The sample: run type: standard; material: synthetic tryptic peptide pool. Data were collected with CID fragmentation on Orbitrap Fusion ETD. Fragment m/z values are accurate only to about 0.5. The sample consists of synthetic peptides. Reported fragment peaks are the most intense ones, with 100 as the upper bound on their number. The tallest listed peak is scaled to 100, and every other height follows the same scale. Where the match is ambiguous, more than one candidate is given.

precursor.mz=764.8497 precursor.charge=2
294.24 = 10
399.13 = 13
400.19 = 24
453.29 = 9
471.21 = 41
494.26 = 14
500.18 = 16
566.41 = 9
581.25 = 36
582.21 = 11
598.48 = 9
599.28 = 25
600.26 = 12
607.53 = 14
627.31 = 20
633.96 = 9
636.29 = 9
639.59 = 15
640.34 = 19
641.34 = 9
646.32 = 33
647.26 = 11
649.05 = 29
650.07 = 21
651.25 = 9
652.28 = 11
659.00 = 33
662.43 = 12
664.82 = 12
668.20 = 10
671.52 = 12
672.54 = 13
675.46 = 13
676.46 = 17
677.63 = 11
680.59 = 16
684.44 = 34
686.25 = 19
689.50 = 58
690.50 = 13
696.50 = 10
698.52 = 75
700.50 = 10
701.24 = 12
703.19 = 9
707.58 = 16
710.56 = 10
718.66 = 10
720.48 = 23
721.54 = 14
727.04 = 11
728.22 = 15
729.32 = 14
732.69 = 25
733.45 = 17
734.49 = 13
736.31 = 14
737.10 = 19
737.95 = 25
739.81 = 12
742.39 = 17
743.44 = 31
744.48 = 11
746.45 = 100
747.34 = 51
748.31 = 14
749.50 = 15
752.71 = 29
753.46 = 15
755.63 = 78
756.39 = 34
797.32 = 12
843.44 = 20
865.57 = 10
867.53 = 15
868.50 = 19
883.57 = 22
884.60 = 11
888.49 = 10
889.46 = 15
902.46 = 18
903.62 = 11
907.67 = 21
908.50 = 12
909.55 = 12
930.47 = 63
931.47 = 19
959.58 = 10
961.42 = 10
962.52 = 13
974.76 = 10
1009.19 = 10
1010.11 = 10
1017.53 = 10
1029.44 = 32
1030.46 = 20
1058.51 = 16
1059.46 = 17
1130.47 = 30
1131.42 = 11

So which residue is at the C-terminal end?
Residue: aspartate (D).

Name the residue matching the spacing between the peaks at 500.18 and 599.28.
The gap amounts to 99.10; the matching residue is valine (V) at residue mass 99.07.

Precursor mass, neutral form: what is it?
(m/z − 1.00728) × 2 = 1527.685 Da.

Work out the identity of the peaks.
y4 (471.21), y6 +GV (627.31), y7 +E (756.39), y8 +S (843.44), y9 +S (930.47), y10 +V (1029.44), y11 +T (1130.47), y12++ +W (659.00), b3 +DPW (399.13), b4 +T (500.18), b5 +V (599.28), b6 +S (686.25), b8 +SE (902.46), b10 +GV (1058.51), b5-H2O (581.25), b6-H2O (668.20), b13++ or y13-H2O++ (698.52), precursor-H2O++ (755.63), b5-H2O 13C (582.21), b5 13C (600.26), b8 13C (903.62), y9 13C (931.47), y10 13C (1030.46), y11 13C (1131.42)

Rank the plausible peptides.
DPWTVSSEGVHTVD
Est. probability: 99%

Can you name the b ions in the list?
b3, b4, b5, b6, b8 and b10.

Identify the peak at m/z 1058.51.
What appears at m/z 1058.51 is b10, namely the first 10 residues (DPWTVSSEGV), charge 1+.

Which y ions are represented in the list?
y4, y6, y7, y8, y9, y10, y11 and y12.